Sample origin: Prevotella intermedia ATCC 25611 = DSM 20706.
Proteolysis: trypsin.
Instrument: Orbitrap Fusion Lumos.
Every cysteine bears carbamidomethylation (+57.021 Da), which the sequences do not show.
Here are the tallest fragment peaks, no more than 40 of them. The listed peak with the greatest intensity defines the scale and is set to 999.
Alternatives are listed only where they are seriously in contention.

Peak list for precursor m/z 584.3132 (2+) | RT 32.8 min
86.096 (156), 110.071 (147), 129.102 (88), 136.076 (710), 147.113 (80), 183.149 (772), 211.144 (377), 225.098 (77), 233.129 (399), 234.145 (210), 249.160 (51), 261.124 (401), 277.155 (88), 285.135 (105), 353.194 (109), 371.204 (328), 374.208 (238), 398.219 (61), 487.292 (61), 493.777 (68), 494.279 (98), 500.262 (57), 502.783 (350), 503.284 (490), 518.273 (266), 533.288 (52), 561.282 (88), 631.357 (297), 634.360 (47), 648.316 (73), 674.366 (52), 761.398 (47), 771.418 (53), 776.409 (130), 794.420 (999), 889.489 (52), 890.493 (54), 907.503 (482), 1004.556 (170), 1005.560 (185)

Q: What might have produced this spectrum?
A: YPIYLFHSK [high, 99%]

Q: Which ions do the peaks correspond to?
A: 86.10 (Imm-L/I) | 110.07 (Imm-H) | 129.10 (y1-H2O) | 136.08 (Imm-Y) | 147.11 (y1) | 183.15 (int. PI-CO) | 211.14 (int. PI) | 225.10 (int. HS) | 233.13 (a2) | 234.15 (y2) | 249.16 (int. IY-CO) | 261.12 (b2) | 277.16 (int. IY) | 285.14 (int. FH) | 353.19 (y3-H2O) | 371.20 (y3) | 374.21 (b3) | 398.22 (int. LFH) | 487.29 (int. PIYL) | 493.78 (y8-H2O++) | 500.26 (y4-H2O) | 502.78 (y8++) | 518.27 (y4) | 561.28 (int. YLFH) | 631.36 (y5) | 634.36 (int. PIYLF) | 771.42 (int. PIYLFH) | 776.41 (y6-H2O) | 794.42 (y6) | 889.49 (y7-H2O) | 890.49 (y7-H2O M+1) | 907.50 (y7) | 1004.56 (y8) | 1005.56 (y8 M+1)

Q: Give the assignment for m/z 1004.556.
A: The peak at m/z 1004.556 belongs to y8, i.e. the last 8 residues (PIYLFHSK), charge 1+.

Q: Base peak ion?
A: m/z 794.420 is identified as y6, representing the last 6 residues (YLFHSK), charge 1+.